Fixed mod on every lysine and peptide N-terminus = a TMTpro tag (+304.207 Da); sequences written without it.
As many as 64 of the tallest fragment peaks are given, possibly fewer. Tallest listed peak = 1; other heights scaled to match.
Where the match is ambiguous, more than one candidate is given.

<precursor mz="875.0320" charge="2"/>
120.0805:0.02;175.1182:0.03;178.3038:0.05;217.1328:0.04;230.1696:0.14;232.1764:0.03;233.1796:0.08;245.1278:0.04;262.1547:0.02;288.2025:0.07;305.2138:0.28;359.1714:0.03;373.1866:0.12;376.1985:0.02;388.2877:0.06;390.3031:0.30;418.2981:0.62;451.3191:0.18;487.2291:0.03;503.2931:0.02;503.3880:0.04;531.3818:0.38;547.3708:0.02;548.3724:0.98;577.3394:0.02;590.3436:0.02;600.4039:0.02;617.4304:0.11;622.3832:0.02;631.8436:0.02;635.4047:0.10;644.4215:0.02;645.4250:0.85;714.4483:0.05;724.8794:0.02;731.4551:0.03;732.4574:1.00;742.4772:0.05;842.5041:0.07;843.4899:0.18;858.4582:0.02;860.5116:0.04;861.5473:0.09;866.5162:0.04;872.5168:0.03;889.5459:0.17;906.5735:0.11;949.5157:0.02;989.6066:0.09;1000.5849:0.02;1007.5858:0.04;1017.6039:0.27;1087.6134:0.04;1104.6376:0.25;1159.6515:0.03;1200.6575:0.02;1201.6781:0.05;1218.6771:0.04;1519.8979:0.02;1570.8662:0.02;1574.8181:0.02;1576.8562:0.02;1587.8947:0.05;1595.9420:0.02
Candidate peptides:
* LLNPFQPSPK (confidence 99%)
Mods: only the fixed ones
Monoisotopic mass: 1748.0482 Da
Mass error: +0.7 ppm
Explained intensity: 86%
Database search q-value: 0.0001
Taxon: Mus musculus
Peak labels:
120.0805:0.02 = F immonium;175.1182:0.03 = ?;178.3038:0.05 = ?;217.1328:0.04 = internal-PF-CO;230.1696:0.14 = ?;232.1764:0.03 = ?;233.1796:0.08 = ?;245.1278:0.04 = internal-PF;262.1547:0.02 = ?;288.2025:0.07 = ?;305.2138:0.28 = intact tag;359.1714:0.03 = internal-NPF;373.1866:0.12 = internal-PFQ;376.1985:0.02 = ?;388.2877:0.06 = ?;390.3031:0.30 = a1;418.2981:0.62 = b1;451.3191:0.18 = y1;487.2291:0.03 = internal-NPFQ;503.2931:0.02 = ?;503.3880:0.04 = a2;531.3818:0.38 = b2;547.3708:0.02 = ?;548.3724:0.98 = y2;577.3394:0.02 = ?;590.3436:0.02 = ?;600.4039:0.02 = ?;617.4304:0.11 = a3;622.3832:0.02 = ?;631.8436:0.02 = ?;635.4047:0.10 = y3;644.4215:0.02 = ?;645.4250:0.85 = b3;714.4483:0.05 = y4-H2O;724.8794:0.02 = ?;731.4551:0.03 = ?;732.4574:1.00 = y4;742.4772:0.05 = b4;842.5041:0.07 = y5-H2O;843.4899:0.18 = y5-NH3;858.4582:0.02 = ?;860.5116:0.04 = y5;861.5473:0.09 = a5;866.5162:0.04 = p-NH3²⁺;872.5168:0.03 = b5-NH3;889.5459:0.17 = b5;906.5735:0.11 = ?;949.5157:0.02 = ?;989.6066:0.09 = a6;1000.5849:0.02 = b6-NH3;1007.5858:0.04 = y6;1017.6039:0.27 = b6;1087.6134:0.04 = y7-NH3;1104.6376:0.25 = y7;1159.6515:0.03 = ?;1200.6575:0.02 = y8-H2O;1201.6781:0.05 = b8;1218.6771:0.04 = y8;1519.8979:0.02 = ?;1570.8662:0.02 = ?;1574.8181:0.02 = ?;1576.8562:0.02 = ?;1587.8947:0.05 = ?;1595.9420:0.02 = ?

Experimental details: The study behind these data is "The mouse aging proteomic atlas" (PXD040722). This one is from Mus musculus. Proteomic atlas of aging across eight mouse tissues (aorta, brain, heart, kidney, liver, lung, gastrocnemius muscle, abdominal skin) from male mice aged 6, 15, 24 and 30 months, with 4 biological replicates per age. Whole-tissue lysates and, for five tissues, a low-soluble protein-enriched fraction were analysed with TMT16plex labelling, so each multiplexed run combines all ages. Cleaved with trypsin. Spectra from Orbitrap Fusion Lumos.